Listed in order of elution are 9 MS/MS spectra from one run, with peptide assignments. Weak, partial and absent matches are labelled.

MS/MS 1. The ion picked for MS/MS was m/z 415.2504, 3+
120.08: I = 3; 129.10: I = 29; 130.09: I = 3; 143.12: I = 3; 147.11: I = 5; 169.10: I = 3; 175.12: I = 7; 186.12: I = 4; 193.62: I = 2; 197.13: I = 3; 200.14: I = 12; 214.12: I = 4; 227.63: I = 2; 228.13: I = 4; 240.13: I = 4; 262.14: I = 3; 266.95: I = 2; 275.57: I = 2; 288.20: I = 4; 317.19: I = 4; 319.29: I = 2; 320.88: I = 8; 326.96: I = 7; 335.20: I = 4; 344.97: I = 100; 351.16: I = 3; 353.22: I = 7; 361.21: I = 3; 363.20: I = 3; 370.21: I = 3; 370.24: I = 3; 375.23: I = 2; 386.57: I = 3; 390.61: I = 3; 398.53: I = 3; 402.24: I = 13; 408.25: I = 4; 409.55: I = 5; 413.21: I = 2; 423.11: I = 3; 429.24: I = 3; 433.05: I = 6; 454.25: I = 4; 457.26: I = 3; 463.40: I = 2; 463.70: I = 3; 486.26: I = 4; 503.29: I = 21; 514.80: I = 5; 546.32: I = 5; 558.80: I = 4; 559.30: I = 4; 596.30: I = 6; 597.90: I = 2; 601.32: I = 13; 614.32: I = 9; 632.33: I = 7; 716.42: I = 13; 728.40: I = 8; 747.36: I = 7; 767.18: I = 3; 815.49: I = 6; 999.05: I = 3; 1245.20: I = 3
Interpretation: SKGGVVGIK(cam)VDK (0.40)
Peak annotations:
120.08: I = 3 (unknown); 129.10: I = 29 (y1-H2O); 130.09: I = 3 (y1-NH3); 143.12: I = 3 (unknown); 147.11: I = 5 (y1); 169.10: I = 3 (unknown); 175.12: I = 7 (unknown); 186.12: I = 4 (unknown); 193.62: I = 2 (unknown); 197.13: I = 3 (unknown); 200.14: I = 12 (unknown); 214.12: I = 4 (unknown); 227.63: I = 2 (unknown); 228.13: I = 4 (unknown); 240.13: I = 4 (unknown); 262.14: I = 3 (y2); 266.95: I = 2 (unknown); 275.57: I = 2 (unknown); 288.20: I = 4 (unknown); 317.19: I = 4 (unknown); 319.29: I = 2 (unknown); 320.88: I = 8 (unknown); 326.96: I = 7 (unknown); 335.20: I = 4 (unknown); 344.97: I = 100 (unknown); 351.16: I = 3 (unknown); 353.22: I = 7 (unknown); 361.21: I = 3 (y3); 363.20: I = 3 (unknown); 370.21: I = 3 (unknown); 370.24: I = 3 (unknown); 375.23: I = 2 (unknown); 386.57: I = 3 (unknown); 390.61: I = 3 (unknown); 398.53: I = 3 (unknown); 402.24: I = 13 (unknown); 408.25: I = 4 (y7²⁺); 409.55: I = 5 (unknown); 413.21: I = 2 (unknown); 423.11: I = 3 (unknown); 429.24: I = 3 (b5); 433.05: I = 6 (unknown); 454.25: I = 4 (unknown); 457.26: I = 3 (unknown); 463.40: I = 2 (unknown); 463.70: I = 3 (unknown); 486.26: I = 4 (unknown); 503.29: I = 21 (unknown); 514.80: I = 5 (y10²⁺); 546.32: I = 5 (y4); 558.80: I = 4 (unknown); 559.30: I = 4 (unknown); 596.30: I = 6 (unknown); 597.90: I = 2 (unknown); 601.32: I = 13 (unknown); 614.32: I = 9 (unknown); 632.33: I = 7 (unknown); 716.42: I = 13 (y6); 728.40: I = 8 (unknown); 747.36: I = 7 (unknown); 767.18: I = 3 (unknown); 815.49: I = 6 (y7); 999.05: I = 3 (unknown); 1245.20: I = 3 (unknown)

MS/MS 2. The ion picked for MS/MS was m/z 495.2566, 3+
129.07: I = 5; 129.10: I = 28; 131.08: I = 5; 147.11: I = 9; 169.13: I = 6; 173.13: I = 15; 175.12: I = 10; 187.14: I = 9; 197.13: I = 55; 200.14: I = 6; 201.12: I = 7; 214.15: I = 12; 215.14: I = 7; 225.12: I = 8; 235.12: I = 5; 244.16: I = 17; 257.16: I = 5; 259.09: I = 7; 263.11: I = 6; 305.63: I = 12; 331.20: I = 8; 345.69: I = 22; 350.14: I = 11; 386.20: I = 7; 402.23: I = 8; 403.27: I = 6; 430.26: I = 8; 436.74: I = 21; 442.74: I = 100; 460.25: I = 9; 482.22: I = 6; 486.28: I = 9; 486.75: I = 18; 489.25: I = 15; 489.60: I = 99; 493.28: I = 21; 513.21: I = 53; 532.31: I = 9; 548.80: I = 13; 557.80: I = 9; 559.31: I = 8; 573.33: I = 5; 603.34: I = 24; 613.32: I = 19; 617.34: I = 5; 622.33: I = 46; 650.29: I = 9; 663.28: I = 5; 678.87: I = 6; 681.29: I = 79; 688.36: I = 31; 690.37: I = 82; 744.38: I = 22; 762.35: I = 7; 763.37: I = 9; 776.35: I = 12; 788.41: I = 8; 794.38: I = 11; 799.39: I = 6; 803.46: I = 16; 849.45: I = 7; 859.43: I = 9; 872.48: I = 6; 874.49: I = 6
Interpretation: (fo)-PHSYPALSAEQKK (0.85)
Monoisotopic mass: 1482.7467 Da
Peak annotations:
129.07: I = 5 (unknown); 129.10: I = 28 (y1-H2O); 131.08: I = 5 (unknown); 147.11: I = 9 (y1); 169.13: I = 6 (unknown); 173.13: I = 15 (unknown); 175.12: I = 10 (unknown); 187.14: I = 9 (unknown); 197.13: I = 55 (unknown); 200.14: I = 6 (unknown); 201.12: I = 7 (unknown); 214.15: I = 12 (unknown); 215.14: I = 7 (unknown); 225.12: I = 8 (unknown); 235.12: I = 5 (a2); 244.16: I = 17 (unknown); 257.16: I = 5 (unknown); 259.09: I = 7 (unknown); 263.11: I = 6 (b2); 305.63: I = 12 (b5²⁺); 331.20: I = 8 (unknown); 345.69: I = 22 (y6²⁺); 350.14: I = 11 (b3); 386.20: I = 7 (internal EQK); 402.23: I = 8 (y7²⁺); 403.27: I = 6 (y3); 430.26: I = 8 (unknown); 436.74: I = 21 (unknown); 442.74: I = 100 (unknown); 460.25: I = 9 (unknown); 482.22: I = 6 (unknown); 486.28: I = 9 (y9²⁺); 486.75: I = 18 (unknown); 489.25: I = 15 (prec-H2O³⁺); 489.60: I = 99 (unknown); 493.28: I = 21 (unknown); 513.21: I = 53 (b4); 532.31: I = 9 (y4); 548.80: I = 13 (unknown); 557.80: I = 9 (unknown); 559.31: I = 8 (unknown); 573.33: I = 5 (unknown); 603.34: I = 24 (y5); 613.32: I = 19 (unknown); 617.34: I = 5 (unknown); 622.33: I = 46 (unknown); 650.29: I = 9 (unknown); 663.28: I = 5 (b6-H2O); 678.87: I = 6 (unknown); 681.29: I = 79 (b6); 688.36: I = 31 (unknown); 690.37: I = 82 (y6); 744.38: I = 22 (unknown); 762.35: I = 7 (unknown); 763.37: I = 9 (unknown); 776.35: I = 12 (unknown); 788.41: I = 8 (unknown); 794.38: I = 11 (b7); 799.39: I = 6 (unknown); 803.46: I = 16 (y7); 849.45: I = 7 (unknown); 859.43: I = 9 (unknown); 872.48: I = 6 (unknown); 874.49: I = 6 (y8)

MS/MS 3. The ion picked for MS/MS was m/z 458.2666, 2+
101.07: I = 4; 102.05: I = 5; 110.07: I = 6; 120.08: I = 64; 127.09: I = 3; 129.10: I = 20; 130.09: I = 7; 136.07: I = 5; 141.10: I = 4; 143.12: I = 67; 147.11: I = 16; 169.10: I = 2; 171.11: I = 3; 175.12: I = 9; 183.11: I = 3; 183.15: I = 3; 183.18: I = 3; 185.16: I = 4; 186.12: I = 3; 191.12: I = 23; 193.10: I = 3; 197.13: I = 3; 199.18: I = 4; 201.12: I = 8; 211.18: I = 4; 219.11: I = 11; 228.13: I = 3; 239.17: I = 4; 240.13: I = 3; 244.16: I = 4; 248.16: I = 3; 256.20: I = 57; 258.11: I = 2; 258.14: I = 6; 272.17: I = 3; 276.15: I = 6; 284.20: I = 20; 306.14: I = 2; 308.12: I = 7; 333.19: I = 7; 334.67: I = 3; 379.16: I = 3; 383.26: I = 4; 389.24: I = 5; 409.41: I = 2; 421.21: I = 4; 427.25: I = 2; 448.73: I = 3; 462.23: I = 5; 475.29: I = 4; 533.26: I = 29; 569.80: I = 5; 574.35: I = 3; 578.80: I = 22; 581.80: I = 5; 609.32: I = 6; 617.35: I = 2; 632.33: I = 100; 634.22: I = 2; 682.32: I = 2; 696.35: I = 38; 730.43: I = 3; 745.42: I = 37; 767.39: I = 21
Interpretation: (cam)-ILVAEGTR (0.85)
Monoisotopic mass: 914.5185 Da
Peak annotations:
101.07: I = 4 (unknown); 102.05: I = 5 (imm. E); 110.07: I = 6 (unknown); 120.08: I = 64 (unknown); 127.09: I = 3 (unknown); 129.10: I = 20 (unknown); 130.09: I = 7 (unknown); 136.07: I = 5 (unknown); 141.10: I = 4 (unknown); 143.12: I = 67 (a1); 147.11: I = 16 (unknown); 169.10: I = 2 (unknown); 171.11: I = 3 (b1); 175.12: I = 9 (y1); 183.11: I = 3 (unknown); 183.15: I = 3 (unknown); 183.18: I = 3 (unknown); 185.16: I = 4 (unknown); 186.12: I = 3 (unknown); 191.12: I = 23 (unknown); 193.10: I = 3 (unknown); 197.13: I = 3 (unknown); 199.18: I = 4 (unknown); 201.12: I = 8 (unknown); 211.18: I = 4 (unknown); 219.11: I = 11 (unknown); 228.13: I = 3 (unknown); 239.17: I = 4 (unknown); 240.13: I = 3 (unknown); 244.16: I = 4 (unknown); 248.16: I = 3 (unknown); 256.20: I = 57 (a2); 258.11: I = 2 (internal AEG); 258.14: I = 6 (unknown); 272.17: I = 3 (unknown); 276.15: I = 6 (unknown); 284.20: I = 20 (b2); 306.14: I = 2 (unknown); 308.12: I = 7 (unknown); 333.19: I = 7 (y3); 334.67: I = 3 (unknown); 379.16: I = 3 (unknown); 383.26: I = 4 (b3); 389.24: I = 5 (unknown); 409.41: I = 2 (unknown); 421.21: I = 4 (unknown); 427.25: I = 2 (unknown); 448.73: I = 3 (unknown); 462.23: I = 5 (y4); 475.29: I = 4 (unknown); 533.26: I = 29 (y5); 569.80: I = 5 (unknown); 574.35: I = 3 (unknown); 578.80: I = 22 (unknown); 581.80: I = 5 (unknown); 609.32: I = 6 (unknown); 617.35: I = 2 (unknown); 632.33: I = 100 (y6); 634.22: I = 2 (unknown); 682.32: I = 2 (unknown); 696.35: I = 38 (unknown); 730.43: I = 3 (unknown); 745.42: I = 37 (y7); 767.39: I = 21 (unknown)

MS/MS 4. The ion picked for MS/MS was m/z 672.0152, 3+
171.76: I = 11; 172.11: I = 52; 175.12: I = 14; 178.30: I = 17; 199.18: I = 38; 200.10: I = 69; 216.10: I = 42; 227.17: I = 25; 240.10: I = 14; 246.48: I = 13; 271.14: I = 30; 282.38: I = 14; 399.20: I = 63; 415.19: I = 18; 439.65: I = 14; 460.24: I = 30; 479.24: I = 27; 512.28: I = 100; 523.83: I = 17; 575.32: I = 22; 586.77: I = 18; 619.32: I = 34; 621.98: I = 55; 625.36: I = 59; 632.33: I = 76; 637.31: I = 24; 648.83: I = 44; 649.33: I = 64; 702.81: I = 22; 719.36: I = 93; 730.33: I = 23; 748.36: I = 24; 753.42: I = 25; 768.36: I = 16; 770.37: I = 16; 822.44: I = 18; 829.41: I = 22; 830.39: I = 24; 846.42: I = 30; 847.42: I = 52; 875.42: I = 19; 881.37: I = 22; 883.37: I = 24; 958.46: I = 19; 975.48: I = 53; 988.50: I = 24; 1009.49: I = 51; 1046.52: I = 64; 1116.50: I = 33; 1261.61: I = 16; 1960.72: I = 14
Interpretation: (cam)-AAAQLLQSQAQQSGAQQTK (0.70)
Peak annotations:
171.76: I = 11 (unknown); 172.11: I = 52 (a2); 175.12: I = 14 (unknown); 178.30: I = 17 (unknown); 199.18: I = 38 (internal LL-CO); 200.10: I = 69 (b2); 216.10: I = 42 (internal QS); 227.17: I = 25 (internal LL); 240.10: I = 14 (unknown); 246.48: I = 13 (unknown); 271.14: I = 30 (b3); 282.38: I = 14 (unknown); 399.20: I = 63 (b4); 415.19: I = 18 (internal QSQA); 439.65: I = 14 (unknown); 460.24: I = 30 (unknown); 479.24: I = 27 (y9-H2O²⁺); 512.28: I = 100 (b5); 523.83: I = 17 (unknown); 575.32: I = 22 (y5); 586.77: I = 18 (unknown); 619.32: I = 34 (unknown); 621.98: I = 55 (unknown); 625.36: I = 59 (b6); 632.33: I = 76 (y6); 637.31: I = 24 (unknown); 648.83: I = 44 (unknown); 649.33: I = 64 (unknown); 702.81: I = 22 (unknown); 719.36: I = 93 (y7); 730.33: I = 23 (unknown); 748.36: I = 24 (unknown); 753.42: I = 25 (b7); 768.36: I = 16 (unknown); 770.37: I = 16 (unknown); 822.44: I = 18 (b8-H2O); 829.41: I = 22 (y8-H2O); 830.39: I = 24 (y8-NH3); 846.42: I = 30 (unknown); 847.42: I = 52 (y8); 875.42: I = 19 (unknown); 881.37: I = 22 (unknown); 883.37: I = 24 (unknown); 958.46: I = 19 (y9-NH3); 975.48: I = 53 (y9); 988.50: I = 24 (unknown); 1009.49: I = 51 (unknown); 1046.52: I = 64 (y10); 1116.50: I = 33 (unknown); 1261.61: I = 16 (y12); 1960.72: I = 14 (unknown)

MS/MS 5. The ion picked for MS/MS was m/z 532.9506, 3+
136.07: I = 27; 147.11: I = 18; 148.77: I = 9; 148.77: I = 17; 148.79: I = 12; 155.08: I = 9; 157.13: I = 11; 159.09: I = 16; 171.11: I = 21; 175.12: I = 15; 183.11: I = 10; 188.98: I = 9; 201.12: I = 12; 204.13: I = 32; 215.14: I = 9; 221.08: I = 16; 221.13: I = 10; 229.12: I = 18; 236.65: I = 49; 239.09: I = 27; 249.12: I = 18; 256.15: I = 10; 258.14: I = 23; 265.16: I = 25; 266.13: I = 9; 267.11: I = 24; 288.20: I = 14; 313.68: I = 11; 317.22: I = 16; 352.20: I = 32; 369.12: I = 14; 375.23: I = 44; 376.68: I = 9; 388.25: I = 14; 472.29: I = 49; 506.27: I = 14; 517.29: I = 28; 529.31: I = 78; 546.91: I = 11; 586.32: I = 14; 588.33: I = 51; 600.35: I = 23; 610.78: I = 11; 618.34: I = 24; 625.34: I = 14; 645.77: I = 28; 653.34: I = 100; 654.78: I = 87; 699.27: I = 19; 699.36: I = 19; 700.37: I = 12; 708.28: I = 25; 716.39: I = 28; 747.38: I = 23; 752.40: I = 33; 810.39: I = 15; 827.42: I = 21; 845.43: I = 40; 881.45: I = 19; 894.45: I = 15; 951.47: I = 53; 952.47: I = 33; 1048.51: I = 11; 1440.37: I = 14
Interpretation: unidentified

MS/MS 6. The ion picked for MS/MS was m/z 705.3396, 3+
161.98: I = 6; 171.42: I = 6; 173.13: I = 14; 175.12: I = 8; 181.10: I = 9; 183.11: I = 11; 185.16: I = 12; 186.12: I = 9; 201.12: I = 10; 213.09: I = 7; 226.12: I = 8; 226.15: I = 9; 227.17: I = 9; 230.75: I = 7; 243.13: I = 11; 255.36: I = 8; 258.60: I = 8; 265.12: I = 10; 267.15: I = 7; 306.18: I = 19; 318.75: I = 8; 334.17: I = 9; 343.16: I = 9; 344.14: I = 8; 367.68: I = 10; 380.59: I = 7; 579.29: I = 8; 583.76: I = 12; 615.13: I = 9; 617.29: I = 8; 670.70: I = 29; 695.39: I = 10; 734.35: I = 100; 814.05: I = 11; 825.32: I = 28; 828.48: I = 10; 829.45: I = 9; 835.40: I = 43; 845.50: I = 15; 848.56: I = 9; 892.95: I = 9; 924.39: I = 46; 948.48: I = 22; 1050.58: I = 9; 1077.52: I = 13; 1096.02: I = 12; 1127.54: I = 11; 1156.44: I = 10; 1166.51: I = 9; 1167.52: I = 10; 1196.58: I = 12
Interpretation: GLYSSSDDVIELTPSNFNR (0.90)
Monoisotopic mass: 2112.9964 Da
Peak annotations:
161.98: I = 6 (unknown); 171.42: I = 6 (unknown); 173.13: I = 14 (unknown); 175.12: I = 8 (y1); 181.10: I = 9 (unknown); 183.11: I = 11 (unknown); 185.16: I = 12 (unknown); 186.12: I = 9 (unknown); 201.12: I = 10 (unknown); 213.09: I = 7 (unknown); 226.12: I = 8 (unknown); 226.15: I = 9 (unknown); 227.17: I = 9 (unknown); 230.75: I = 7 (unknown); 243.13: I = 11 (internal IE); 255.36: I = 8 (unknown); 258.60: I = 8 (unknown); 265.12: I = 10 (unknown); 267.15: I = 7 (unknown); 306.18: I = 19 (a3); 318.75: I = 8 (unknown); 334.17: I = 9 (b3); 343.16: I = 9 (unknown); 344.14: I = 8 (unknown); 367.68: I = 10 (y6²⁺); 380.59: I = 7 (unknown); 579.29: I = 8 (unknown); 583.76: I = 12 (unknown); 615.13: I = 9 (unknown); 617.29: I = 8 (unknown); 670.70: I = 29 (unknown); 695.39: I = 10 (unknown); 734.35: I = 100 (y6); 814.05: I = 11 (unknown); 825.32: I = 28 (b8); 828.48: I = 10 (unknown); 829.45: I = 9 (unknown); 835.40: I = 43 (y7); 845.50: I = 15 (unknown); 848.56: I = 9 (unknown); 892.95: I = 9 (unknown); 924.39: I = 46 (b9); 948.48: I = 22 (y8); 1050.58: I = 9 (unknown); 1077.52: I = 13 (y9); 1096.02: I = 12 (unknown); 1127.54: I = 11 (unknown); 1156.44: I = 10 (unknown); 1166.51: I = 9 (b11); 1167.52: I = 10 (b11+i); 1196.58: I = 12 (unknown)

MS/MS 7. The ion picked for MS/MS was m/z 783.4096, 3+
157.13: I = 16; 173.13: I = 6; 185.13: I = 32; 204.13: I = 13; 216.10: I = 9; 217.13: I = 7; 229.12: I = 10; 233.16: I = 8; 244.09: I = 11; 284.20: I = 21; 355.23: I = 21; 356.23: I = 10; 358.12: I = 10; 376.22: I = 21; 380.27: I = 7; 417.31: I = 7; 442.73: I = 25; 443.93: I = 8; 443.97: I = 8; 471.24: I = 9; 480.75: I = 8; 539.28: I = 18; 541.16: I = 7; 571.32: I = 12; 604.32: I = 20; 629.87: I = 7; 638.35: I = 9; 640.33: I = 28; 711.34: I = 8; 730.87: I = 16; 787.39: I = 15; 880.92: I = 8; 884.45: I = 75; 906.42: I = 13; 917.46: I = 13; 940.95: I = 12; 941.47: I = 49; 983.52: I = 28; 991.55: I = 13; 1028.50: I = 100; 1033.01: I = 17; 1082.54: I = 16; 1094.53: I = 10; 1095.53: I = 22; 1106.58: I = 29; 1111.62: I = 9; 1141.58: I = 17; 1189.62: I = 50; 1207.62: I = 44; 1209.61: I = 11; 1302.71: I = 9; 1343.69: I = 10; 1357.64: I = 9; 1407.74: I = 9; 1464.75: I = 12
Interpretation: unknown

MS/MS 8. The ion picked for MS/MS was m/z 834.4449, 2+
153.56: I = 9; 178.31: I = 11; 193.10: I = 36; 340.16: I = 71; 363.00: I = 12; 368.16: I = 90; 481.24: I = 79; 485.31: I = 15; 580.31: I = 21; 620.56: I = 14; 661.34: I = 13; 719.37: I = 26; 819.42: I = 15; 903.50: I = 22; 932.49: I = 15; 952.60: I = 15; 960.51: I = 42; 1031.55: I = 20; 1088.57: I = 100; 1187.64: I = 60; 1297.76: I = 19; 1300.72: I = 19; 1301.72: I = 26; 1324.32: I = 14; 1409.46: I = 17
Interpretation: (cam)-YFLVGAGAIGC(cam)ELLK (0.70)
Peak annotations:
153.56: I = 9 (unknown); 178.31: I = 11 (unknown); 193.10: I = 36 (a1); 340.16: I = 71 (a2); 363.00: I = 12 (unknown); 368.16: I = 90 (b2); 481.24: I = 79 (b3); 485.31: I = 15 (unknown); 580.31: I = 21 (b4); 620.56: I = 14 (unknown); 661.34: I = 13 (unknown); 719.37: I = 26 (y6); 819.42: I = 15 (unknown); 903.50: I = 22 (y8); 932.49: I = 15 (unknown); 952.60: I = 15 (unknown); 960.51: I = 42 (y9); 1031.55: I = 20 (y10); 1088.57: I = 100 (y11); 1187.64: I = 60 (y12); 1297.76: I = 19 (unknown); 1300.72: I = 19 (y13); 1301.72: I = 26 (unknown); 1324.32: I = 14 (unknown); 1409.46: I = 17 (unknown)

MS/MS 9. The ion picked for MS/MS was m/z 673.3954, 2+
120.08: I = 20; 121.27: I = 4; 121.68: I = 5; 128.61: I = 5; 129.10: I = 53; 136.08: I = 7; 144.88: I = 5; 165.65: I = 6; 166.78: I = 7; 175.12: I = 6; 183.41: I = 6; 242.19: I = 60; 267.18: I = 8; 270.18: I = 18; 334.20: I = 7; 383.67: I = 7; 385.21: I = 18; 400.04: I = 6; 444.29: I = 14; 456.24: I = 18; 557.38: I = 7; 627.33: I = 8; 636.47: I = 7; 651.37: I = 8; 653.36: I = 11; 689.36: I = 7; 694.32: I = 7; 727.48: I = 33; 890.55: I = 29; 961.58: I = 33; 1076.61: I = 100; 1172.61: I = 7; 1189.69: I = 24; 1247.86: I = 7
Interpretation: (cam)-VLDAYGLLGVLR (0.80)
Peak annotations:
120.08: I = 20 (unknown); 121.27: I = 4 (unknown); 121.68: I = 5 (unknown); 128.61: I = 5 (unknown); 129.10: I = 53 (a1); 136.08: I = 7 (imm. Y); 144.88: I = 5 (unknown); 165.65: I = 6 (unknown); 166.78: I = 7 (unknown); 175.12: I = 6 (y1); 183.41: I = 6 (unknown); 242.19: I = 60 (a2); 267.18: I = 8 (unknown); 270.18: I = 18 (b2); 334.20: I = 7 (unknown); 383.67: I = 7 (unknown); 385.21: I = 18 (b3); 400.04: I = 6 (unknown); 444.29: I = 14 (y4); 456.24: I = 18 (b4); 557.38: I = 7 (y5); 627.33: I = 8 (unknown); 636.47: I = 7 (unknown); 651.37: I = 8 (unknown); 653.36: I = 11 (unknown); 689.36: I = 7 (unknown); 694.32: I = 7 (unknown); 727.48: I = 33 (y7); 890.55: I = 29 (y8); 961.58: I = 33 (y9); 1076.61: I = 100 (y10); 1172.61: I = 7 (unknown); 1189.69: I = 24 (y11); 1247.86: I = 7 (unknown)

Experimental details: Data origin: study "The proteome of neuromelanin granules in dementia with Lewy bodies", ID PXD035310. The specimen is from Homo sapiens. Exploratory study of the proteome of neuromelanin granules and the surrounding substantia nigra tissue, isolated by laser microdissection from post-mortem brains of dementia with Lewy bodies cases and healthy controls. Global label-free data-dependent proteomics was validated by targeted parallel reaction monitoring. enzyme=trypsin. Measured on Orbitrap Fusion Lumos (HCD).